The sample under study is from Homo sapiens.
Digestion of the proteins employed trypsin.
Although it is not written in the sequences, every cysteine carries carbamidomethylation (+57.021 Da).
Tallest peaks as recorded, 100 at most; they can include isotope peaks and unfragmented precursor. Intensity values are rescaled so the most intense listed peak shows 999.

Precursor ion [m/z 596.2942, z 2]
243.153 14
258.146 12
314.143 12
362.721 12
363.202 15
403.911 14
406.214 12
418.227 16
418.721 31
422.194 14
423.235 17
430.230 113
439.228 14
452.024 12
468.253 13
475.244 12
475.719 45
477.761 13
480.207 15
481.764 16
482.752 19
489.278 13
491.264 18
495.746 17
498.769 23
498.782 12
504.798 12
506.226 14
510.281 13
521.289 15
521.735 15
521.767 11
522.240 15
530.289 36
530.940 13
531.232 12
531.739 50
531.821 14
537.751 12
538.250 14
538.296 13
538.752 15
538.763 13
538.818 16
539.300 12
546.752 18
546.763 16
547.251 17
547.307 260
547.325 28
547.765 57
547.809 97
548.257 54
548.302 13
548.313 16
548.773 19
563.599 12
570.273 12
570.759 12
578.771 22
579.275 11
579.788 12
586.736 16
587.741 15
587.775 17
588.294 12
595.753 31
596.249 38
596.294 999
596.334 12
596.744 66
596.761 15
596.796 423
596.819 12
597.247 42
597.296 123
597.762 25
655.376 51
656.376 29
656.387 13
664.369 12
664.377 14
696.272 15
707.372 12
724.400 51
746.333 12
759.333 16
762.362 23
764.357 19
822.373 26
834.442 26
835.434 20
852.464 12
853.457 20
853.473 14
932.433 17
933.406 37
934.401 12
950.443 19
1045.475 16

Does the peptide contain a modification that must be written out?
Yes. Present: phosphorylation on S4.

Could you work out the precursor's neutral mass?
From (m/z − 1.00728) × 2 we get 1190.574 Da.

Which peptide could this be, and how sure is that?
LQQS[+79.9663]PKPGEK
Confidence: very high

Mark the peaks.
* 258.146 = y2-H2O
* 430.230 = y4
* 439.228 = b4-H3PO4
* 475.719 = y8++
* 531.232 = y9-NH3++
* 547.307 = precursor-H3PO4++
* 547.809 = precursor-H3PO4++ isotope
* 548.313 = precursor-H3PO4++ 2nd isotope
* 587.775 = precursor-NH3++
* 596.294 = precursor++
* 655.376 = y6
* 656.376 = y6 isotope
* 664.377 = b6-H3PO4
* 724.400 = y7-H3PO4
* 762.362 = b6
* 822.373 = y7
* 852.464 = y8-H3PO4
* 932.433 = y8-H2O
* 933.406 = y8-NH3
* 950.443 = y8
* 1045.475 = b9

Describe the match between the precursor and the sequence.
+3.5 ppm, based on a calculated m/z of 596.2921.